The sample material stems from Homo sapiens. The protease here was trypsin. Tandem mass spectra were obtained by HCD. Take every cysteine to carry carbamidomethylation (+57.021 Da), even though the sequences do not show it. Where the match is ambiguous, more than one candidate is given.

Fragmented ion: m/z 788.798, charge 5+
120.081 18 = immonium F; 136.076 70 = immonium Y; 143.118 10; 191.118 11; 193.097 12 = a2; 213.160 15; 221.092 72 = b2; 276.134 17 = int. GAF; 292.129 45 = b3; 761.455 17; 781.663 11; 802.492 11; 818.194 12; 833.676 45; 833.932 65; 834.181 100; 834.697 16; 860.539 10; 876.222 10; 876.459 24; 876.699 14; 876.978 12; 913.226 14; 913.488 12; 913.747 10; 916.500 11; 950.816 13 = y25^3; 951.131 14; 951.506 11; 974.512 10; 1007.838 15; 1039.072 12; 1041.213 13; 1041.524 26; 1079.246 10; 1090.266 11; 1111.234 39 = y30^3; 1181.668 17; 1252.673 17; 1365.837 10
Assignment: YGAFGLPITVAHVDGQTHM(ox)LFGSDRMELLAHLLGEK
Match probability: 30%
Could also be: YGAFGLPITVAHVDGQTHMLFGSDRM(ox)ELLAHLLGEK (25%); none of these (45%)
Same sequence; the site is what is uncertain.
Measured neutral mass: 3938.954 Da